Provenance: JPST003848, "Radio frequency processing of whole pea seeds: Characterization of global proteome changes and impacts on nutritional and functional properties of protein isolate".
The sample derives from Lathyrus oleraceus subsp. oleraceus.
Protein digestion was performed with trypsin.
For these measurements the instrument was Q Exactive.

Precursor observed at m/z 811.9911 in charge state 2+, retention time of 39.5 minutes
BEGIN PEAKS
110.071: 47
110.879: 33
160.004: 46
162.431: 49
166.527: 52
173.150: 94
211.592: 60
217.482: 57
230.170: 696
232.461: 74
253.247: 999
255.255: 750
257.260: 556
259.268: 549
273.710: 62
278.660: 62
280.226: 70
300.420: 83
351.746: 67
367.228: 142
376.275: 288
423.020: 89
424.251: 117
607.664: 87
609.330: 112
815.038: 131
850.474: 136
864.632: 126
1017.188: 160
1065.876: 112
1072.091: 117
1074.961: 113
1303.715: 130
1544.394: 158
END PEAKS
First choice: (tmt)-HGANAGLVNALK(tmt)
Conf.: 90%
PTMs: a TMT 6/10/11-plex tag on the N-terminus and a TMT 6/10/11-plex tag on K12
Bond coverage: 5 of 11
Precursor neutral mass: 1621.968 Da
Order taken from the database: A3-N4, A5-L7, V8-L11
Annotated peaks: 110.071 [Imm-H] | 230.170 [cleaved tag] | 367.228 [b1] | 376.275 [y1] | 424.251 [b2] | 609.330 [b4] | 850.474 [b7]